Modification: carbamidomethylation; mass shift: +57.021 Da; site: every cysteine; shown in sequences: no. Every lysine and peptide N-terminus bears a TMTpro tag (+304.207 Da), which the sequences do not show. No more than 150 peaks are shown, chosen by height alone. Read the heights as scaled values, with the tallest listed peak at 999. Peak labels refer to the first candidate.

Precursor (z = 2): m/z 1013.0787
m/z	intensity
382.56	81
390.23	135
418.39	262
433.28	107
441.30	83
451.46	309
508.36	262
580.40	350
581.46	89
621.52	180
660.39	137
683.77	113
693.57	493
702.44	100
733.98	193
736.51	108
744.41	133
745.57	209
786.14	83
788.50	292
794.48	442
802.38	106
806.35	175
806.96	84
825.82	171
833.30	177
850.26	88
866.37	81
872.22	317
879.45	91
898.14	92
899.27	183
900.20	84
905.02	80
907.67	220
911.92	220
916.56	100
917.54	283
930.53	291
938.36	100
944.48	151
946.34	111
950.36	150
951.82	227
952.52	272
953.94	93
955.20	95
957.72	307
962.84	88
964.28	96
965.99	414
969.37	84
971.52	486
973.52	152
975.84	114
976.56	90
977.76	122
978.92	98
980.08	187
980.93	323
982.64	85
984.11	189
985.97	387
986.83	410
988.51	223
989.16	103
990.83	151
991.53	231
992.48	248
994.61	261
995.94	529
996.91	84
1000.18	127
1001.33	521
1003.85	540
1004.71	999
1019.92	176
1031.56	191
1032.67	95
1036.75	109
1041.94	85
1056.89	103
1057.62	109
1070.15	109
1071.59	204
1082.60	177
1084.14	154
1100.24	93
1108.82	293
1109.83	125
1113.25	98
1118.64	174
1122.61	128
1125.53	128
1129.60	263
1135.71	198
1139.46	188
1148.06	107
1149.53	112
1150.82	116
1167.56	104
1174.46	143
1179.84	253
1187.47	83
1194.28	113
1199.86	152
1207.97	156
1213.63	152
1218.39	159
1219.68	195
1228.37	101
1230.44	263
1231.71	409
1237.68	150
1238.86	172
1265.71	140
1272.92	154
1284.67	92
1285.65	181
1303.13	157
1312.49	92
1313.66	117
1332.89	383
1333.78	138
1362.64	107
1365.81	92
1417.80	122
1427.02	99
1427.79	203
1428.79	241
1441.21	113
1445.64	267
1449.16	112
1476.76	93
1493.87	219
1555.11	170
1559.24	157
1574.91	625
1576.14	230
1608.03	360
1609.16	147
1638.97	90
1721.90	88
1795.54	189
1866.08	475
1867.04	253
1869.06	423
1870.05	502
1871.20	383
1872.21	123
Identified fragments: y1 451.46; y2 580.40; y3 693.57; y4 794.48; y5 907.67; y6 994.61; y7 1108.82; y8 1237.68; y9 1365.81; y10 1493.87; y11 1608.03; b1 418.39; b3 660.39; b4 788.50; b5 917.54; b6 1031.56; b7 1118.64; b8 1231.71; b9 1332.89; b11 1574.91; b10-H2O 1427.79; b10-NH3 1428.79; precursor-H2O²⁺ 1003.85; y2+i 581.46; b6+i 1032.67; y7+i 1109.83; b9+i 1333.78; y11+i 1609.16
Candidates, best first:
#1 INQQENSLTLEK, 0.99
PTMs: only the fixed ones; Formula: C75[13C]14H151N19[15N]4O29; Theoretical neutral mass: 2024.1399 Da; Precursor error: +1.4 ppm; Bonds covered: 11 of 11; Protein match: Centromere protein F (CENPF, P49454); Location: 544-555; Species: Homo sapiens; Precursor neutral mass: 2024.143 Da; Order taken from the database: none

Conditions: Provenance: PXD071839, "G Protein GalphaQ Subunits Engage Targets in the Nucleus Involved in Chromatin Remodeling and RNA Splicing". Sample source (organism): Homo sapiens. Conditions of this sample: strain: HEK293A; material: cells; extract: streptavidin pulldown of biotinylated proteins; multiplexed conditions: Galphaq(Q209L)-TurboID, Galphaq(wild type)-TurboID, TurboID-CaaX control. Peptides were generated by digestion with trypsin. MS instrument: Orbitrap Fusion | fragmentation: CID. Fragments were measured at unit resolution, so match them within 0.5 m/z.